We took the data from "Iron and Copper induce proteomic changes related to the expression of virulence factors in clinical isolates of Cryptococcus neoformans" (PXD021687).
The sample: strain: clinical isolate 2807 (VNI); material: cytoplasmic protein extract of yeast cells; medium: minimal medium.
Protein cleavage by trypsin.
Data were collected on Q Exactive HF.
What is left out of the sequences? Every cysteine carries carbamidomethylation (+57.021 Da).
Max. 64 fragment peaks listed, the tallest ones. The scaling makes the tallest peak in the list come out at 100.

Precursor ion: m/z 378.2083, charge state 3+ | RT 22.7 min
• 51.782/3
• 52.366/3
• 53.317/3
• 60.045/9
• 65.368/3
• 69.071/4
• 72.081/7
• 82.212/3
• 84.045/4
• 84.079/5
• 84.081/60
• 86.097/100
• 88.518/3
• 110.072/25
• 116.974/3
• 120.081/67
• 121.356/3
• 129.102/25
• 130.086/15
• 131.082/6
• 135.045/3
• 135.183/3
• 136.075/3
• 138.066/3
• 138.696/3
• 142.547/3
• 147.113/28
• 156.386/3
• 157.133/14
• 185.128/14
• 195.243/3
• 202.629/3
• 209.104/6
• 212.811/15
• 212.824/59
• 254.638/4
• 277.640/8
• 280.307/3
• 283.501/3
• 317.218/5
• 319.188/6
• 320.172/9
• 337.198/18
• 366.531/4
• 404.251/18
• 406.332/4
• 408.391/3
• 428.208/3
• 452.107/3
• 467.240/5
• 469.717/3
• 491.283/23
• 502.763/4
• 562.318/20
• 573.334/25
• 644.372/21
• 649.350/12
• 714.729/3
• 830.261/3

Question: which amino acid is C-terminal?
That is lysine (K).

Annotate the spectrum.
86.10 = imm. L/I, 120.08 = imm. F, 84.08 = imm. K-NH3, 147.11 = y1+, 110.07 = imm. H, 129.10 = y1-H2O+, 491.28 = y5+, 562.32 = y6+, 337.20 = b3+, 404.25 = y4+, 130.09 = y1-NH3+, 649.35 = y7+, 320.17 = b3-NH3+, 60.05 = imm. S, 277.64 = b5-NH3++, 319.19 = b3-H2O+, 209.10 = int(AH), 317.22 = y3+, 467.24 = y9++, 502.76 = y10++, 202.63 = y4++, 428.21 = b9-H2O++

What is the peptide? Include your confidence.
{"KAHFSASSGLK": 0.99}

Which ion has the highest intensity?
The annotation at m/z 86.097 is imm. L/I, which stands for the immonium ion of leucine or isoleucine.

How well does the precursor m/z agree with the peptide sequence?
Calculation gives m/z 378.2085, hence an error of -0.5 ppm.

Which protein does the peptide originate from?
Large subunit ribosomal protein L24 (CNAG_04021, J9VPA5), residues 16 to 26.